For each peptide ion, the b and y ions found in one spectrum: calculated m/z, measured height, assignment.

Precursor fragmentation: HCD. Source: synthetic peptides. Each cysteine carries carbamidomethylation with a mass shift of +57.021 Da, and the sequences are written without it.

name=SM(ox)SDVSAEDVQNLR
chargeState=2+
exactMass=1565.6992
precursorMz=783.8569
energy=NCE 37
| ProductMz | I | Annotation |
| --- | --- | --- |
| 175.119 | 1991 | y1 |
| 235.075 | 5220 | b2 |
| 288.203 | 751 | y2 |
| 322.107 | 892 | b3 |
| 402.246 | 925 | y3 |
| 437.134 | 2336 | b4 |
| 530.305 | 1392 | y4 |
| 536.202 | 291 | b5 |
| 623.234 | 89 | b6 |
| 629.373 | 5249 | y5 |
| 744.400 | 2418 | y6 |
| 873.442 | 2332 | y7 |
| 944.480 | 3359 | y8 |
| 1031.512 | 10000 | y9 |
| 1130.580 | 2983 | y10 |
| 1245.607 | 1299 | y11 |
| 1332.639 | 3347 | y12 |
END

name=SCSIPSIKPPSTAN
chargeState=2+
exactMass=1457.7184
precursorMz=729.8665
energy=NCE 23
| ProductMz | I | Annotation |
| --- | --- | --- |
| 133.061 | 41 | y1 |
| 204.098 | 76 | y2 |
| 248.070 | 804 | b2 |
| 335.102 | 1431 | b3 |
| 448.186 | 1434 | b4 |
| 506.277 | 604 | y10 2+ |
| 545.239 | 61 | b5 |
| 562.819 | 141 | y11 2+ |
| 586.283 | 871 | y6 |
| 632.271 | 47 | b6 |
| 663.840 | 97 | b13 2+ |
| 714.378 | 748 | y7 |
| 745.355 | 296 | b7 |
| 827.462 | 97 | y8 |
| 873.450 | 73 | b8 |
| 914.494 | 193 | y9 |
| 1011.547 | 10000 | y10 |
| 1124.631 | 175 | y11 |
| 1154.587 | 47 | b11 |
| 1211.663 | 400 | y12 |
| 1255.635 | 56 | b12 |
| 1326.672 | 38 | b13 |
END

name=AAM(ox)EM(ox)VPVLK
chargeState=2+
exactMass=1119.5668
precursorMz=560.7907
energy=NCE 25
| ProductMz | I | Annotation |
| --- | --- | --- |
| 143.081 | 731 | b2 |
| 147.113 | 2866 | y1 |
| 260.197 | 1570 | y2 |
| 290.117 | 1554 | b3 |
| 359.265 | 383 | y3 |
| 419.159 | 712 | b4 |
| 456.318 | 5850 | y4 |
| 489.754 | 10000 | y8 2+ |
| 525.272 | 2751 | y9 2+ |
| 555.386 | 1344 | y5 |
| 566.195 | 1025 | b5 |
| 665.263 | 2615 | b6 |
| 702.422 | 1532 | y6 |
| 762.316 | 77 | b7 |
| 831.464 | 4392 | y7 |
| 861.384 | 873 | b8 |
| 974.469 | 1578 | b9 |
| 978.500 | 1459 | y8 |
END

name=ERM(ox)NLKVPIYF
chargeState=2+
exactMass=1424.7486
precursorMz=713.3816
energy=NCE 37
| ProductMz | I | Annotation |
| --- | --- | --- |
| 166.086 | 1974 | y1 |
| 286.151 | 843 | b2 |
| 329.150 | 10000 | y2 |
| 394.708 | 645 | b6 2+ |
| 433.186 | 303 | b3 |
| 444.242 | 2703 | b7 2+ |
| 492.768 | 2211 | b8 2+ |
| 539.286 | 3010 | y4 |
| 547.229 | 1534 | b4 |
| 549.310 | 597 | b9 2+ |
| 638.355 | 367 | y5 |
| 660.313 | 4956 | b5 |
| 788.408 | 6660 | b6 |
| 887.477 | 7729 | b7 |
| 1097.614 | 490 | b9 |
END

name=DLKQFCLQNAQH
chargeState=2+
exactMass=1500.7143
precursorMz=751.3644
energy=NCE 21
| ProductMz | I | Annotation |
| --- | --- | --- |
| 156.077 | 7124 | y1 |
| 229.118 | 307 | b2 |
| 284.135 | 1175 | y2 |
| 355.172 | 1322 | y3 |
| 357.213 | 1865 | b3 |
| 469.215 | 2832 | y4 |
| 485.272 | 2430 | b4 |
| 573.261 | 549 | y9 2+ |
| 597.274 | 2241 | y5 |
| 609.800 | 308 | b10 2+ |
| 632.340 | 1830 | b5 |
| 637.309 | 7817 | y10 2+ |
| 673.830 | 317 | b11 2+ |
| 693.851 | 10000 | y11 2+ |
| 710.358 | 1758 | y6 |
| 792.371 | 1086 | b6 |
| 870.389 | 3884 | y7 |
| 905.455 | 1182 | b7 |
| 1017.457 | 4763 | y8 |
| 1033.514 | 1254 | b8 |
| 1145.516 | 3728 | y9 |
| 1147.556 | 682 | b9 |
| 1218.594 | 872 | b10 |
| 1346.652 | 2385 | b11 |
END

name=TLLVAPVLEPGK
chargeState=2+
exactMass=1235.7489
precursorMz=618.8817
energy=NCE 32
| ProductMz | I | Annotation |
| --- | --- | --- |
| 147.113 | 1260 | y1 |
| 204.134 | 275 | y2 |
| 215.139 | 10000 | b2 |
| 301.187 | 5654 | y3 |
| 328.223 | 5161 | b3 |
| 370.221 | 1016 | y7 2+ |
| 405.740 | 370 | y8 2+ |
| 427.292 | 782 | b4 |
| 430.230 | 936 | y4 |
| 498.329 | 457 | b5 |
| 543.314 | 1083 | y5 |
| 642.382 | 353 | y6 |
| 739.435 | 5938 | y7 |
| 810.472 | 5459 | y8 |
| 909.540 | 3203 | y9 |
| 1022.624 | 3081 | y10 |
END

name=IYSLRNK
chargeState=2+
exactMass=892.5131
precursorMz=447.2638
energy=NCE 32
| ProductMz | I | Annotation |
| --- | --- | --- |
| 147.113 | 2859 | y1 |
| 261.156 | 1076 | y2 |
| 277.155 | 870 | b2 |
| 309.190 | 656 | y5 2+ |
| 390.722 | 1639 | y6 2+ |
| 530.341 | 1031 | y4 |
| 617.373 | 10000 | y5 |
| 780.436 | 7808 | y6 |
END

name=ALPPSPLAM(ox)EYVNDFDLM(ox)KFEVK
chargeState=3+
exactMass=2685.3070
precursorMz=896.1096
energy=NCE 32
| ProductMz | I | Annotation |
| --- | --- | --- |
| 147.113 | 8777 | y1 |
| 185.128 | 3135 | b2 |
| 246.181 | 10000 | y2 |
| 282.181 | 2420 | b3 |
| 375.224 | 2400 | y3 |
| 455.757 | 2987 | y7 2+ |
| 513.270 | 1485 | y8 2+ |
| 522.292 | 4405 | y4 |
| 563.319 | 6772 | b6 |
| 586.805 | 4239 | y9 2+ |
| 644.318 | 1422 | y10 2+ |
| 650.387 | 3577 | y5 |
| 701.340 | 2651 | y11 2+ |
| 797.423 | 3504 | y6 |
| 910.507 | 2869 | y7 |
| 970.444 | 1317 | y15 2+ |
| 1005.963 | 1616 | y16 2+ |
| 1025.534 | 4904 | y8 |
| 1111.031 | 2128 | y18 2+ |
| 1154.547 | 2744 | y19 2+ |
| 1172.602 | 3850 | y9 |
| 1203.074 | 2257 | y20 2+ |
| 1287.629 | 3268 | y10 |
| 1401.672 | 4704 | y11 |
| 1500.740 | 1983 | y12 |
END

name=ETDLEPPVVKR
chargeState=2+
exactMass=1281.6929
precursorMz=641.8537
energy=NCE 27
| ProductMz | I | Annotation |
| --- | --- | --- |
| 175.119 | 276 | y1 |
| 231.098 | 209 | b2 |
| 299.705 | 59 | y5 2+ |
| 303.214 | 135 | y2 |
| 346.124 | 1188 | b3 |
| 348.232 | 1533 | y6 2+ |
| 402.282 | 146 | y3 |
| 412.753 | 74 | y7 2+ |
| 459.209 | 803 | b4 |
| 469.295 | 245 | y8 2+ |
| 501.351 | 50 | y4 |
| 526.809 | 507 | y9 2+ |
| 577.332 | 296 | y10 2+ |
| 588.251 | 979 | b5 |
| 598.404 | 513 | y5 |
| 685.304 | 33 | b6 |
| 695.456 | 10000 | y6 |
| 824.499 | 1975 | y7 |
| 881.425 | 51 | b8 |
| 937.583 | 479 | y8 |
| 980.494 | 36 | b9 |
| 1052.610 | 665 | y9 |
END